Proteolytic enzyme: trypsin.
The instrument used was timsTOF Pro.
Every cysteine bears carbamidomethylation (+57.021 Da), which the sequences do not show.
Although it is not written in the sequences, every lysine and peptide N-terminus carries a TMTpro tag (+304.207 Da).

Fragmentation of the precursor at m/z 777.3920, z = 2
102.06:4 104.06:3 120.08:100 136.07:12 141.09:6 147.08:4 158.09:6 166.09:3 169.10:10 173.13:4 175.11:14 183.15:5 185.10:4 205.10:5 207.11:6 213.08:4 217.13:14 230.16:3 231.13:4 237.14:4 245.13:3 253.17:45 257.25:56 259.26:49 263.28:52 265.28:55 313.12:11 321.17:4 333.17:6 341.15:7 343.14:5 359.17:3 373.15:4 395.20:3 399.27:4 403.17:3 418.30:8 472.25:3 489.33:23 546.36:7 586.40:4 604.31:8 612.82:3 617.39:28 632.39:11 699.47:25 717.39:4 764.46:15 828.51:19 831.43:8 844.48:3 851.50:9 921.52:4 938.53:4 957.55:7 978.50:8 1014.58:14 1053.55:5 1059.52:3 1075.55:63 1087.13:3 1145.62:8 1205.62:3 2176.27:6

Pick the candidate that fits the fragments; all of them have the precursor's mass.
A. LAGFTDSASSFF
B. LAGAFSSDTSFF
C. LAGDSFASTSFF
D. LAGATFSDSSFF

LAGAFSSDTSFF, choice B. Matched b and y ions per candidate: 4 for A, 9 for B, 5 for C and 5 for D.

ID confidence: very strong
Peak identities: 166.09 is y1, 418.30 is b1, 489.33 is b2, 546.36 is b3, 617.39 is b4, 764.46 is b5, 851.50 is b6, 938.53 is b7, 1053.55 is b8, 120.08 is imm F